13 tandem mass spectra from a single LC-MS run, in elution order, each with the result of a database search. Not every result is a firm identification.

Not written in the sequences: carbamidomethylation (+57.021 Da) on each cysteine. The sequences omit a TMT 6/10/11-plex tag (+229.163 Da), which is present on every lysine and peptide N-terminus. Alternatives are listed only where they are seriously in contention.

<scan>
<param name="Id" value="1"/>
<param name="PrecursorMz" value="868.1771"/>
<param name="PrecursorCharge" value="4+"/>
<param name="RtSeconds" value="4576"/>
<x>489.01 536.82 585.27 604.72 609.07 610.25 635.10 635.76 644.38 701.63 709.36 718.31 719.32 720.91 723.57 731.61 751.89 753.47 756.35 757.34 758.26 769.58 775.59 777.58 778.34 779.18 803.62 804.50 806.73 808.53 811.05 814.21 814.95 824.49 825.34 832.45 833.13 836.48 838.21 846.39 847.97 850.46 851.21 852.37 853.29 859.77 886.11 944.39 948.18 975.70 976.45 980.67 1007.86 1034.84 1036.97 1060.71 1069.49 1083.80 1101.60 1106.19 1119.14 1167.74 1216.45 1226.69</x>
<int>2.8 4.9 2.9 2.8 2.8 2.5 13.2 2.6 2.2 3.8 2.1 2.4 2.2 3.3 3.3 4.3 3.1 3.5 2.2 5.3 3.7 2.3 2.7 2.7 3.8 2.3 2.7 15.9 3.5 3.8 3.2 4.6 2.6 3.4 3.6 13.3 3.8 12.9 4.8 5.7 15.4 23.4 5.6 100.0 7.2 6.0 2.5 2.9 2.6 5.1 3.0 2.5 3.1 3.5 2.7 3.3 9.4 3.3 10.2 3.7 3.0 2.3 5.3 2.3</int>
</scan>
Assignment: not identified
Observed mass: 3468.679 Da

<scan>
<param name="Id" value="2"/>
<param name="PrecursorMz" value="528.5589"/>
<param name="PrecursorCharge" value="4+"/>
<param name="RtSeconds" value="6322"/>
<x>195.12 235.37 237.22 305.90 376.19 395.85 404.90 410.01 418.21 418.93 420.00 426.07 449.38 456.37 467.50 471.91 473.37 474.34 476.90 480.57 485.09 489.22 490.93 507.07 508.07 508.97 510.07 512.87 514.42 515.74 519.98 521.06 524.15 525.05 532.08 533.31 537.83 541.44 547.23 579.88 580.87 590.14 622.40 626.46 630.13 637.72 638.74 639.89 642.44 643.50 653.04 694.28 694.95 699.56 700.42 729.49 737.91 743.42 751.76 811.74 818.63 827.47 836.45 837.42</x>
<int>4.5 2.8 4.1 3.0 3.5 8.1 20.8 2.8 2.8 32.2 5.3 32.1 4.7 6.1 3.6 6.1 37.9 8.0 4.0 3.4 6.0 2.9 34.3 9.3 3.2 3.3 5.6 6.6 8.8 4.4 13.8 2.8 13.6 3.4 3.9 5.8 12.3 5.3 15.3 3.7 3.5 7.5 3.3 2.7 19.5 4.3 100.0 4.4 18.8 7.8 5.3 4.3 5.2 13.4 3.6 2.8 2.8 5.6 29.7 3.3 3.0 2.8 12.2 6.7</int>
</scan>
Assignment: LLAN(deam)GHPILNNNHPK
Estimated probability: 0.95
Cleavages seen: 6 of 14
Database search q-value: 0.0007
Protein's organism: Mus musculus
Observed mass: 2110.206 Da
Stretches of unproven order: L1-N4, P7-I8, L9-N12, P14-K15
Matched peaks: 418.93 (b6++), 426.07 (y9+++), 473.37 (y2), 474.34 (y2 isotope), 490.93 (y11+++), 533.31 (y7++), 547.23 (b13+++ or y13-NH3+++), 630.13 (y9-NH3++), 638.74 (y9++), 642.44 (b4), 643.50 (b4 isotope), 699.56 (b5), 700.42 (b5 isotope), 751.76 (b12++), 836.45 (b6), 837.42 (b6 isotope)

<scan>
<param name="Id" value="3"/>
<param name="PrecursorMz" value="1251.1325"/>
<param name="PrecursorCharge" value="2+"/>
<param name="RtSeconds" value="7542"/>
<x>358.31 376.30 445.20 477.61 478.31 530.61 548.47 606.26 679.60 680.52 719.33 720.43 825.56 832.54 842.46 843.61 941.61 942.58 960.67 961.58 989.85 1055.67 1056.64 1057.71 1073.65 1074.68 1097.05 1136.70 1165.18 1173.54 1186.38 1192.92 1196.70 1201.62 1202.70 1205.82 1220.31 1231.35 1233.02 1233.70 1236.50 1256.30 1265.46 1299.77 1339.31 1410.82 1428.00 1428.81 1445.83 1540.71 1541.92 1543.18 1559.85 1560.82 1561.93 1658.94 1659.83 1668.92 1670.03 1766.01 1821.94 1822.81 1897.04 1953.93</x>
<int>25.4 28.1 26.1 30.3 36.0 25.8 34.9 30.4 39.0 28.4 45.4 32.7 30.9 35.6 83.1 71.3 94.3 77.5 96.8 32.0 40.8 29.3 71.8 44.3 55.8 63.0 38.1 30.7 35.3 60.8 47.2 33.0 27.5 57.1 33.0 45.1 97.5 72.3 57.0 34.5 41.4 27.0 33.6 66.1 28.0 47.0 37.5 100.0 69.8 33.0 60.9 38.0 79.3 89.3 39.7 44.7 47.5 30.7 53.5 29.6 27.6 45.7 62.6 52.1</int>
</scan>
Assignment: QSCGGLQLQNEDVYMATK isolated at M+1
Estimated probability: 0.99
Cleavages seen: 13 of 17
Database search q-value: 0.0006
Protein's organism: Mus musculus
Observed mass: 2500.250 Da (M+1 peak)
Stretches of unproven order: C3-G5, N10-E11, A16-T17
Matched peaks: 358.31 (b1), 376.30 (y1), 445.20 (b2), 548.47 (y3), 679.60 (y4), 719.33 (b5), 832.54 (b6), 842.46 (y5), 941.61 (y6), 960.67 (b7), 961.58 (b7 isotope), 1055.67 (b8-H2O), 1056.64 (y7), 1057.71 (y7 isotope), 1073.65 (b8), 1201.62 (b9), 1202.70 (b9 isotope), 1299.77 (y9), 1540.71 (y11), 1559.85 (b12), 1560.82 (b12 isotope), 1658.94 (b13), 1659.83 (b13 isotope), 1668.92 (y12), 1821.94 (b14)

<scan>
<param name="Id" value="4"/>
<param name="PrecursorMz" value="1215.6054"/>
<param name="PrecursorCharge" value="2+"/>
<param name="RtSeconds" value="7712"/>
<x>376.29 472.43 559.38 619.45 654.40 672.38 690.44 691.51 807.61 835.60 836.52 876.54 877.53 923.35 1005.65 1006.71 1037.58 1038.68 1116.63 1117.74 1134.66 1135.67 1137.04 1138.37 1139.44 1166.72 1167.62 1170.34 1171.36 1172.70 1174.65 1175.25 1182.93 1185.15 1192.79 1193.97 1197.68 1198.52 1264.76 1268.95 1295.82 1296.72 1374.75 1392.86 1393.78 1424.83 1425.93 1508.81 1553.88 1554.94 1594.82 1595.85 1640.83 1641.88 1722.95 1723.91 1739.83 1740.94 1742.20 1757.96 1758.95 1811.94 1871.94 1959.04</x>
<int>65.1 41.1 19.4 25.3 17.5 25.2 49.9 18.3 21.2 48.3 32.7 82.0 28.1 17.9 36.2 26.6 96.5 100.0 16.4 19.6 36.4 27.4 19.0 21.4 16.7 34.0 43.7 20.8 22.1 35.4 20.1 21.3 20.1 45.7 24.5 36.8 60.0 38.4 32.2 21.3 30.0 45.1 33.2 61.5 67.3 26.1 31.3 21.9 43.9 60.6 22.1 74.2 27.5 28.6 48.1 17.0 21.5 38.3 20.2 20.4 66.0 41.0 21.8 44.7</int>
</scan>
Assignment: LESLYSDEEEESVAGADK isolated at M+1
Estimated probability: 0.99
Cleavages seen: 13 of 17
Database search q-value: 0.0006
Protein's organism: Mus musculus
Observed mass: 2429.196 Da (M+1 peak)
Stretches of unproven order: L1-E2, S6-D7, G15-D17
Matched peaks: 376.29 (y1), 472.43 (b2), 559.38 (b3), 619.45 (y4), 654.40 (b4-H2O), 672.38 (b4 or y5-H2O), 690.44 (y5), 691.51 (y5 isotope), 807.61 (a5), 835.60 (b5), 836.52 (b5 isotope), 876.54 (y7), 877.53 (y7 isotope), 1005.65 (y8), 1006.71 (y8 isotope), 1037.58 (b7), 1116.63 (y9-H2O), 1117.74 (y9-NH3), 1134.66 (y9), 1135.67 (y9 isotope), 1166.72 (b8), 1295.82 (b9), 1392.86 (y11), 1393.78 (y11 isotope), 1424.83 (b10), 1553.88 (b11), 1594.82 (y13), 1640.83 (b12), 1641.88 (b12 isotope), 1739.83 (b13 or y14-H2O), 1757.96 (y14)

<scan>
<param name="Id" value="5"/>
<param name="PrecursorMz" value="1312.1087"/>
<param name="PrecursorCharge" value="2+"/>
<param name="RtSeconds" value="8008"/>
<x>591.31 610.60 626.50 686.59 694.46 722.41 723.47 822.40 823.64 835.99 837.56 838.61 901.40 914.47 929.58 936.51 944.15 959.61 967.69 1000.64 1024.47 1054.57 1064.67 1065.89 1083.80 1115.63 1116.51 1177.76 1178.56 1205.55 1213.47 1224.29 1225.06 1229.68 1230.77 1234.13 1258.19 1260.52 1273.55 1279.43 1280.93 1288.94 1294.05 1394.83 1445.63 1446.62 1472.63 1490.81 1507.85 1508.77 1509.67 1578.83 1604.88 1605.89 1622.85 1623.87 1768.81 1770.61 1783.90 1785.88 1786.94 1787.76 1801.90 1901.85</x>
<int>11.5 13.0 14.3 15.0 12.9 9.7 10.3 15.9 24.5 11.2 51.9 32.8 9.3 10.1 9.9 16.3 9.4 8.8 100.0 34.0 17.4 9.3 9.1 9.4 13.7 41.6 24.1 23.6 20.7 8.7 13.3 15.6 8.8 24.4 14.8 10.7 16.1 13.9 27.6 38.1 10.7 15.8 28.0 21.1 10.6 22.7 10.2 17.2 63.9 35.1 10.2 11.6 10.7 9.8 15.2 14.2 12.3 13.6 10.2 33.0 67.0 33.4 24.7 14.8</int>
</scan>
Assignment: YESLDYDNSENQ(deam)LFLEEER
Estimated probability: 0.45
Alternatives: YESLDYDNSENQLFLEEER isolated at M+1 (0.25); YESLDYDNSEN(deam)QLFLEEER (0.15)
Protein's organism: Mus musculus
Observed mass: 2622.203 Da
Matched peaks (first sequence): 591.31 (b3-H2O), 694.46 (a4), 722.41 (b4), 822.40 (y6), 837.56 (b5), 838.61 (b5 isotope), 1000.64 (b6), 1064.67 (y8), 1115.63 (b7), 1116.51 (b7 isotope), 1229.68 (b8), 1230.77 (b8 isotope), 1394.83 (y11), 1445.63 (b10), 1490.81 (y12-H2O), 1508.77 (y12), 1509.67 (y12 isotope), 1783.90 (b13-H2O), 1786.94 (y14), 1787.76 (y14 isotope), 1801.90 (b13), 1901.85 (y15)

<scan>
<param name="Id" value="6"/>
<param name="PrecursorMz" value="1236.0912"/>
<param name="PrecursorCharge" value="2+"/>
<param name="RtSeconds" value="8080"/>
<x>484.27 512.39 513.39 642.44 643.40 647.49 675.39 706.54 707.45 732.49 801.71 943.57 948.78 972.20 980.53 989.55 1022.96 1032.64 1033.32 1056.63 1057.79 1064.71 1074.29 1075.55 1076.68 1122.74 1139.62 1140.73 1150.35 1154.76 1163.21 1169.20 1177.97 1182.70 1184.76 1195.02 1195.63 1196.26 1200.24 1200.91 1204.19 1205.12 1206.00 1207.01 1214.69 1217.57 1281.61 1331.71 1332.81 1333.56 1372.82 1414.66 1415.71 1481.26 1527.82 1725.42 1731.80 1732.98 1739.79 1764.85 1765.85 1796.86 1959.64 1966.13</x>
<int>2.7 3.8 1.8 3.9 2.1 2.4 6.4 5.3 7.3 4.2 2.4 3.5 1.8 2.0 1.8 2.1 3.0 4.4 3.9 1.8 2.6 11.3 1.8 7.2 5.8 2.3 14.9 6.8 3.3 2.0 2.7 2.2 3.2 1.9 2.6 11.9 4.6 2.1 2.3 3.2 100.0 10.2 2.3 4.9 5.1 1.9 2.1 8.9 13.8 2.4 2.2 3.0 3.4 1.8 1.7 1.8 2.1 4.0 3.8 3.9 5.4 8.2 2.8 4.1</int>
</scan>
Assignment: NPAYGPNICDGNFDTVAM(ox)LR isolated at M+1
Estimated probability: 0.40
Alternatives: NPAYGPN(deam)ICDGNFDTVAM(ox)LR (0.40)
Observed mass: 2470.168 Da (M+1 peak)
Matched peaks (first sequence): 512.39 (b3), 513.39 (b3 isotope), 647.49 (a4), 675.39 (b4), 706.54 (y6), 732.49 (b5), 943.57 (b7), 1056.63 (b8), 1139.62 (y10), 1140.73 (y10 isotope), 1331.71 (b10), 1414.66 (y12), 1764.85 (b14)

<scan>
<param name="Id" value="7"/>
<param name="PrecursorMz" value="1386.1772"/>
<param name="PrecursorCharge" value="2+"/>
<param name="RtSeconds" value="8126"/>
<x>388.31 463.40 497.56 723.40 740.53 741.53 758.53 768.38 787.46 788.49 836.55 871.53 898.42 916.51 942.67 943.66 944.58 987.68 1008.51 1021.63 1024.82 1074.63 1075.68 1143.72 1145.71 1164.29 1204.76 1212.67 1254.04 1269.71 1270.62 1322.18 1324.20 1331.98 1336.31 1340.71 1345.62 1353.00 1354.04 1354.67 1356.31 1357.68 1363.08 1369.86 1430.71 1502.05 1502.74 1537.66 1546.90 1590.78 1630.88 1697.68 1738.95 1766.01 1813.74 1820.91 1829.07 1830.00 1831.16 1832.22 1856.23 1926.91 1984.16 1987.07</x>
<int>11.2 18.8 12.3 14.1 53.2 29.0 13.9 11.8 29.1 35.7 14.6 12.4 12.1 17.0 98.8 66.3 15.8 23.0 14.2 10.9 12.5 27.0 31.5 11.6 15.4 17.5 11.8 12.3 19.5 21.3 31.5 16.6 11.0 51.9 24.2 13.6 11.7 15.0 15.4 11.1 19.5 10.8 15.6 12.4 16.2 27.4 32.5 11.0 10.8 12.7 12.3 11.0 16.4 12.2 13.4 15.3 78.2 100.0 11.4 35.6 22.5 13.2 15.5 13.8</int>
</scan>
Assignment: LGPQDSDPTEANLESAEPELCIR isolated at M+1
Estimated probability: 0.90
Cleavages seen: 10 of 22
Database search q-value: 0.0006
Protein's organism: Mus musculus
Observed mass: 2770.340 Da (M+1 peak)
Stretches of unproven order: L1-P3, Q4-D5, S6-D7, P8-T9, N12-E14, P18-R23
Matched peaks: 497.56 (b3), 723.40 (b5-NH3), 740.53 (b5), 741.53 (b5 isotope), 787.46 (y6), 916.51 (y7), 942.67 (b7), 943.66 (b7 isotope), 987.68 (y8), 1021.63 (b8-H2O), 1074.63 (y9), 1269.71 (b10), 1340.71 (b11), 1430.71 (y12), 1502.05 (y13), 1630.88 (y14), 1766.01 (b15-H2O), 1829.07 (y16), 1830.00 (y16 isotope), 1926.91 (y17-NH3), 1984.16 (b17)

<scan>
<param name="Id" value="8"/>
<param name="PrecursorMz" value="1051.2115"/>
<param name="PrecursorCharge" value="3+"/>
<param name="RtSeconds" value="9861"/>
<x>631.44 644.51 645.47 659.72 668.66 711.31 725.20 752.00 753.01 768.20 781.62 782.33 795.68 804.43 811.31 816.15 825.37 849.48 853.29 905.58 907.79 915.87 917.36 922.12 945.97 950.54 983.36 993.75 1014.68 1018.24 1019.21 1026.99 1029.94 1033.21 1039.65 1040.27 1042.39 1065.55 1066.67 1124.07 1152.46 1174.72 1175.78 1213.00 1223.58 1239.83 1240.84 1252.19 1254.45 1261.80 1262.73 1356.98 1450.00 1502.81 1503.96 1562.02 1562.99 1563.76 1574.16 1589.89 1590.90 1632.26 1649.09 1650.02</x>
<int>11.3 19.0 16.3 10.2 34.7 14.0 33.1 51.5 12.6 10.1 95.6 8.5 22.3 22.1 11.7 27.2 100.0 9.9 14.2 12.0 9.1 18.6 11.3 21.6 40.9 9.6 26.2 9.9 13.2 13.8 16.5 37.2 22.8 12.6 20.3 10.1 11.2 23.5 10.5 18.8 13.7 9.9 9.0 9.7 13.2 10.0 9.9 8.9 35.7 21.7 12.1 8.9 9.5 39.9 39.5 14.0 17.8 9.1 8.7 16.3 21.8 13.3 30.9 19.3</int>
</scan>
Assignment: KCEWLCLLSPSGPVCTCPNGK isolated at M+1
Estimated probability: 0.99
Cleavages seen: 10 of 20
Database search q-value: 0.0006
Protein's organism: Mus musculus
Observed mass: 3150.613 Da (M+1 peak)
Stretches of unproven order: K1-C6, P10-S11, P13-V14, P18-K21
Matched peaks: 631.44 (y9++), 644.51 (y4), 668.66 (b6++), 725.20 (b7++), 752.00 (y12++), 781.62 (b8++), 795.68 (y13++), 804.43 (y5), 825.37 (b9++), 905.58 (y6), 917.36 (b11++), 945.97 (b12++), 1065.55 (y7), 1066.67 (y7 isotope), 1124.07 (b15++), 1254.45 (b17++), 1261.80 (y9), 1262.73 (y9 isotope), 1502.81 (y12), 1503.96 (y12 isotope), 1562.02 (b8), 1589.89 (y13), 1649.09 (b9), 1650.02 (b9 isotope)

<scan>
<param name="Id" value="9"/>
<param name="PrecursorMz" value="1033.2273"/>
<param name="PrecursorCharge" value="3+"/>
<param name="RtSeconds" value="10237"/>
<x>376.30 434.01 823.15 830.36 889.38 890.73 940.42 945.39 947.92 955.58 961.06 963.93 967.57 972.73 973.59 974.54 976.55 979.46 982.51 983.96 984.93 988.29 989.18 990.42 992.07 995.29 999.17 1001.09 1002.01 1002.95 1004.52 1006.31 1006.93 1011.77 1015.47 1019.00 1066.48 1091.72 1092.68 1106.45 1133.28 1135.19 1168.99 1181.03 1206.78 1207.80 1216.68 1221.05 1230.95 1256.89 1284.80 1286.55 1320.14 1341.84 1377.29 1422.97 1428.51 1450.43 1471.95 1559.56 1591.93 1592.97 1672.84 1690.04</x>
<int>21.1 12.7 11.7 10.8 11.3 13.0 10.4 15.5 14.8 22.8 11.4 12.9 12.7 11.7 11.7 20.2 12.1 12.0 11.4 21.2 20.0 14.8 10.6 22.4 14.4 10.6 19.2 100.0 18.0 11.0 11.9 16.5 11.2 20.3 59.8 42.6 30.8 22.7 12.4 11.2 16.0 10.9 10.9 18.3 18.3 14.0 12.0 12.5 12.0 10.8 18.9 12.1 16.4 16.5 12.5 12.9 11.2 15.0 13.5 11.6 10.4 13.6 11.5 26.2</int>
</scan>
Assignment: GPSGEPGTAGAPGTAGPQGLLGAPGILGLPGSR isolated at M+1
Estimated probability: 0.65
Observed mass: 3096.660 Da (M+1 peak)
Matched peaks: 830.36 (y18++), 889.38 (b19++), 945.39 (b20++ or y21++), 1066.48 (b23++), 1221.05 (y28++), 1284.80 (b28++), 1591.93 (b17)

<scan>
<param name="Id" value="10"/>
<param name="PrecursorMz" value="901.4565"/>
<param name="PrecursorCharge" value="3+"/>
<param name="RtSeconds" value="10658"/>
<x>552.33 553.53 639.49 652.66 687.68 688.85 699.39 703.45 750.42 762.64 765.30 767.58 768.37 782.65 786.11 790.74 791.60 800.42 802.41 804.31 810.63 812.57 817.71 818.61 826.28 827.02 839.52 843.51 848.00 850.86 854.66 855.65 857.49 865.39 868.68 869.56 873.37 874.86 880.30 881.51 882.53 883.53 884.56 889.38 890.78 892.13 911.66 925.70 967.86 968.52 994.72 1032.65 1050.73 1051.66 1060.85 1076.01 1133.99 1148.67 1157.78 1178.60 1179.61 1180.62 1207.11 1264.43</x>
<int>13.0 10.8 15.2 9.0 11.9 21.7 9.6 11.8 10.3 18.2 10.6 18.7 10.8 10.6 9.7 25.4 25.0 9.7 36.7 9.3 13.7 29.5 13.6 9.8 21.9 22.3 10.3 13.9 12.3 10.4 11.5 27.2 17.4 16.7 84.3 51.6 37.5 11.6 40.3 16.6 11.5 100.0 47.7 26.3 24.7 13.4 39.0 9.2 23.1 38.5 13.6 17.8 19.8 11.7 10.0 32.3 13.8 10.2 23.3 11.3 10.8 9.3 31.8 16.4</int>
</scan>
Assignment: SCTVLN(deam)VEGDAFGAGLLQSYVDR isolated at M+1
Estimated probability: 0.55
Alternatives: SCTVLNVEGDAFGAGLLQSYVDR isolated at M+2 (0.30)
Protein's organism: Mus musculus
Observed mass: 2701.348 Da (M+1 peak)
Matched peaks (first sequence): 552.33 (y4), 639.49 (y5), 762.64 (b12++ or a5), 767.58 (y6), 911.66 (b16++), 1050.73 (y9), 1051.66 (y9 isotope), 1076.01 (b19++), 1264.43 (b22++)

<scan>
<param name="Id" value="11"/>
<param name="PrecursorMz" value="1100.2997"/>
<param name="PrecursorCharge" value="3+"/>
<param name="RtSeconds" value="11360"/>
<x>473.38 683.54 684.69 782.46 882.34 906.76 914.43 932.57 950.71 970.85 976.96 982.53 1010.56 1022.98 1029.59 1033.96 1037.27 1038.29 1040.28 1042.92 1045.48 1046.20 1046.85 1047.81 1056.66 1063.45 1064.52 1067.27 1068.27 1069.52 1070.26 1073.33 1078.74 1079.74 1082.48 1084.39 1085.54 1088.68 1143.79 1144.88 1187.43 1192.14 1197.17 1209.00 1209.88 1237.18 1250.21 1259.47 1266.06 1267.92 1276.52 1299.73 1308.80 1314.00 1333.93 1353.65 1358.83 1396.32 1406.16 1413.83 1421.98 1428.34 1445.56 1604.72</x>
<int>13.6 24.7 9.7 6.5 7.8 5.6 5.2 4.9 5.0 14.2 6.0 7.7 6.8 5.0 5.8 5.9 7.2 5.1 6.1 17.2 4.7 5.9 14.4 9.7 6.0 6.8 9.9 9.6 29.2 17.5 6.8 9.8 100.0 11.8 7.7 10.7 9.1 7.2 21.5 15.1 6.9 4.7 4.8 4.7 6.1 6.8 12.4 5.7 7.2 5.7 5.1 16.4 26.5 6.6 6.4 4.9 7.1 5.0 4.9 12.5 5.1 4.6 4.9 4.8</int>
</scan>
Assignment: TIPYSDKLFGM(ox)VLGSAPYTVPLPK isolated at M+1
Estimated probability: 0.90
Cleavages seen: 7 of 23
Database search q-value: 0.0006
Protein's organism: Mus musculus
Observed mass: 3297.877 Da (M+1 peak)
Stretches of unproven order: T1-L13, G14-S15, Y18-T19, P21-L22, P23-K24
Matched peaks: 473.38 (y2), 683.54 (y4), 684.69 (y4 isotope), 782.46 (y5), 970.85 (b13++), 1042.92 (b15++), 1046.85 (y7), 1047.81 (y7 isotope), 1069.52 (b16-H2O++ or b16-NH3++), 1143.79 (y8), 1144.88 (y8 isotope)

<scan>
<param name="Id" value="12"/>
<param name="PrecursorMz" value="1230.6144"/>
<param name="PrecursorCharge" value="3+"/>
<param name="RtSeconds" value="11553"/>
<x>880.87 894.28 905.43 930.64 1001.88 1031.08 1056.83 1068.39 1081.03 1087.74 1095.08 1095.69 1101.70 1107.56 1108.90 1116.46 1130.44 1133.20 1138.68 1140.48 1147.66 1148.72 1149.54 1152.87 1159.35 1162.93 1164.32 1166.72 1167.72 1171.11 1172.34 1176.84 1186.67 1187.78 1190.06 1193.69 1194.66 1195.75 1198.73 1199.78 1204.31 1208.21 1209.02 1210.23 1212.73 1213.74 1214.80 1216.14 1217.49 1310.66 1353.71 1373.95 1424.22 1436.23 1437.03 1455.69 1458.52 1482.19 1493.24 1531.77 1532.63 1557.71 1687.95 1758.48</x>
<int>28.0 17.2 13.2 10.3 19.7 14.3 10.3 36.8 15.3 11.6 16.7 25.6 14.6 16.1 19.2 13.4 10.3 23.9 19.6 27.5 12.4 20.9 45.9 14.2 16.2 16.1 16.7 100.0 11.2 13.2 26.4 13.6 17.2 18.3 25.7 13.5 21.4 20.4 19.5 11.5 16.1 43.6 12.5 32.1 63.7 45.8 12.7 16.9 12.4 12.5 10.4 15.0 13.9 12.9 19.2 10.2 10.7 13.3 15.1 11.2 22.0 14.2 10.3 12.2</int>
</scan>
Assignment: LFQVSTLDAALSGNLSGVEGFTTQEDQEM(ox)LSR isolated at M+1
Estimated probability: 0.80
Observed mass: 3688.821 Da (M+1 peak)
Matched peaks: 894.28 (y7), 905.43 (b6), 1001.88 (b18++), 1095.08 (b20++), 1107.56 (y20++), 1116.46 (b8-NH3), 1210.23 (b22-H2O++), 1455.69 (b26++), 1532.63 (b13), 1557.71 (y13)

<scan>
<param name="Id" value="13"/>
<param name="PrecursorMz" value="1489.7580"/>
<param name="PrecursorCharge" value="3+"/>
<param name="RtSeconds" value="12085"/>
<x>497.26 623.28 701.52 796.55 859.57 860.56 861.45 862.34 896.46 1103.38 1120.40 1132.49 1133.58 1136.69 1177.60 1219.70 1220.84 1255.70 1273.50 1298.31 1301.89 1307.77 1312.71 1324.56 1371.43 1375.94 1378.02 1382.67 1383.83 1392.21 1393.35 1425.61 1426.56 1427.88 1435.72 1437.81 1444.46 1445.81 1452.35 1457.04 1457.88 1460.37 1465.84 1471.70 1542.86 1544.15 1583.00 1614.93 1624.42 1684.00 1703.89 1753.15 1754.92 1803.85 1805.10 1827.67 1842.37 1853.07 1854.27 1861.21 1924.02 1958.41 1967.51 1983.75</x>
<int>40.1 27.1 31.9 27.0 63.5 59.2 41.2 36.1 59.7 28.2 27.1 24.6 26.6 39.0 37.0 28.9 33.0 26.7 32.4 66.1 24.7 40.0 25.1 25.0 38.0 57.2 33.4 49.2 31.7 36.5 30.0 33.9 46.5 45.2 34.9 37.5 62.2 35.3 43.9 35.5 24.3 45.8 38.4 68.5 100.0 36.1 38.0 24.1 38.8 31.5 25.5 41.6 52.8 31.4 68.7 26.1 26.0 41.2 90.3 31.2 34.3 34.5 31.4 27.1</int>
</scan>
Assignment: HEWITTEEGIGTVGISNFAQEALGDVVYCSLPEVGTK isolated at M+2
Estimated probability: 0.65
Alternatives: HEWITTEEGIGTVGISN(deam)FAQEALGDVVYCSLPEVGTK isolated at M+1 (0.15); HEWITTEEGIGTVGISNFAQ(deam)EALGDVVYCSLPEVGTK isolated at M+1 (0.10)
Protein's organism: Mus musculus
Observed mass: 4466.252 Da (M+2 peak)
Matched peaks (first sequence): 859.57 (y6), 896.46 (b5), 1133.58 (y19++), 1136.69 (b19++), 1219.70 (y9), 1255.70 (b8), 1312.71 (b9), 1382.67 (y10), 1383.83 (y10 isotope), 1392.21 (y24++), 1425.61 (b10), 1614.93 (b28-H2O++), 1703.89 (b29++), 1753.15 (y14), 1803.85 (b31++), 1853.07 (b15)

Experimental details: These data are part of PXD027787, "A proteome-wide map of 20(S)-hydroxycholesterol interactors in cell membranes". The sample was obtained from Mus musculus. Biotinylated probe pulldowns from NIH3T3 cell lysates; on-bead reduction, alkylation and trypsin digestion; C18 stage-tip desalting; TMT6/TMT10 labelling or label-free; Orbitrap Eclipse with real-time search and Q Exactive HF. Conditions of this sample: strain: NIH3T3; material: cell lysate; extract: biotinylated 20(S)-hydroxycholesterol probe pulldown; method: TMT10plex labelling, real-time search. The digestion used trypsin. The data were collected using CID fragmentation. The fragment scans are low resolution (about ±0.5 m/z).